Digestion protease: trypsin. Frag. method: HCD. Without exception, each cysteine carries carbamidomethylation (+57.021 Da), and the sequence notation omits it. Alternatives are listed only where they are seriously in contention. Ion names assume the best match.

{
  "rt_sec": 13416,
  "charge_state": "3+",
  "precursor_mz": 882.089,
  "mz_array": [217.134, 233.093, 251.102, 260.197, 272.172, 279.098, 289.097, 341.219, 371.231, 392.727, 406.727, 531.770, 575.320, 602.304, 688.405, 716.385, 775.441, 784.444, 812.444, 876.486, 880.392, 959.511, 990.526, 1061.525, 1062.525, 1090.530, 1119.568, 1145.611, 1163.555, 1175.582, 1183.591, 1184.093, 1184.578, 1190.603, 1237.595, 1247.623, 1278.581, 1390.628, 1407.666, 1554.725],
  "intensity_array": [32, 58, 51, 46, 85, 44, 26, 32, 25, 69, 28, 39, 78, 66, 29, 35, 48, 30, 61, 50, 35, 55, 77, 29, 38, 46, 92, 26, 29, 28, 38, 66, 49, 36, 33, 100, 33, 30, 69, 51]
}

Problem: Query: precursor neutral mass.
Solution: In daltons, 2643.245, from (m/z − 1.00728) × 3.

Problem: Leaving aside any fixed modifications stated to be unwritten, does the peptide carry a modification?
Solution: No reportable modification.

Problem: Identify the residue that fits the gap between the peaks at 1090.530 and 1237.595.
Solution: The gap is 147.065, which matches phenylalanine (F), residue mass 147.068.

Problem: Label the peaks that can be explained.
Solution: y2 +LK 260.197, y4 +WE 575.320, y5 +L 688.405, y6 +S 775.441, y7 +T 876.486, y8 +N 990.526, y9 +E 1119.568, y10 +A 1190.603, y11 +G 1247.623, y12 +C 1407.666, y13 +F 1554.725, y18²⁺ 1061.525, y20²⁺ +PF 1183.591, b2 +YD 279.098, b7 880.392, b9 +PL 1090.530, b10 +F 1237.595, y3-H2O 371.231, y12-NH3 1390.628, a2 251.102, int. CGA 289.097, int. PFSRN 602.304, y20²⁺ isotope 1184.093

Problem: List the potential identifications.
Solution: YDPFSRNPLFCGAENTSLWELK
How sure: secure

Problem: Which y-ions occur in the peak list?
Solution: y2, y4, y5, y6, y7, y8, y9, y10, y11, y12, y13, y18 and y20.

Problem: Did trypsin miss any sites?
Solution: It contains 1, located after R6.

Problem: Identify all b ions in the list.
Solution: b2, b7, b9 and b10.